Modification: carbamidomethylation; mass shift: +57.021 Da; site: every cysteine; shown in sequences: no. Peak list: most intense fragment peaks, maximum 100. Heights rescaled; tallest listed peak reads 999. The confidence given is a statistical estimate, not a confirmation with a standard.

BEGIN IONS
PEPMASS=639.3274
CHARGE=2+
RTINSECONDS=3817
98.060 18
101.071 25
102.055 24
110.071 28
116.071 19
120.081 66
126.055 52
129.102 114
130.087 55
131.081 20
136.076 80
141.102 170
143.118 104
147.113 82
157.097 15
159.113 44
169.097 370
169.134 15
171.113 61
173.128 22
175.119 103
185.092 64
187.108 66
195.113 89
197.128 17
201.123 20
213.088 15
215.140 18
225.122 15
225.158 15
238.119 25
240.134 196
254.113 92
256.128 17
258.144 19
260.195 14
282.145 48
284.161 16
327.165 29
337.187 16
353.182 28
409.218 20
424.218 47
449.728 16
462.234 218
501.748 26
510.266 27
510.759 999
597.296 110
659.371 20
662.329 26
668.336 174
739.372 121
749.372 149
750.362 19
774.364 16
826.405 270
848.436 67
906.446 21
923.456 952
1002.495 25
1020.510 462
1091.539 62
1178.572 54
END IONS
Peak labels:
510.76  y10^2
923.46  y9
1020.51  y10
169.10  b2-H2O
826.41  y8
462.23  y9^2
240.13  b3-H2O
668.34  y6
739.37  y7
597.30  y5
175.12  y1
195.11  PP internal
187.11  b2
120.08  immonium F
185.09  PS internal
1091.54  y11
1178.57  y12
282.15  PPS internal
424.22  PPSAA internal
159.11  a2
327.17  PSAA internal
353.18  SAPP internal
510.27  y4
501.75  y10-H2O^2
1002.50  y10-H2O
238.12  SAP-H2O internal
409.22  y3
258.14  b3
256.13  SAP internal
337.19  b4-H2O
157.10  PS-CO internal
Best candidate: VSAPPSAASTFSR 99%
Modifications: none
Precursor mass error: -0.7 ppm
Bond coverage: 11 of 12
Source protein: Synaptopodin (Synpo, Q8CC35)
Position in protein: 392-404
Protein's organism: Mus musculus
Measured neutral mass: 1276.640 Da
Stretches of unproven order: F11-S12

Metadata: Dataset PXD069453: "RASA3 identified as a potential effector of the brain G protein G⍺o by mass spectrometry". Biological source: Mus musculus. Sample conditions: material: whole brain lysate immunoprecipitate; treatment: anti-Gαo IP, GTPγS; dose: 100 µM nucleotide; extract: gel plug in-gel tryptic digest. Proteins were cut into peptides with trypsin. Run on Q Exactive Plus.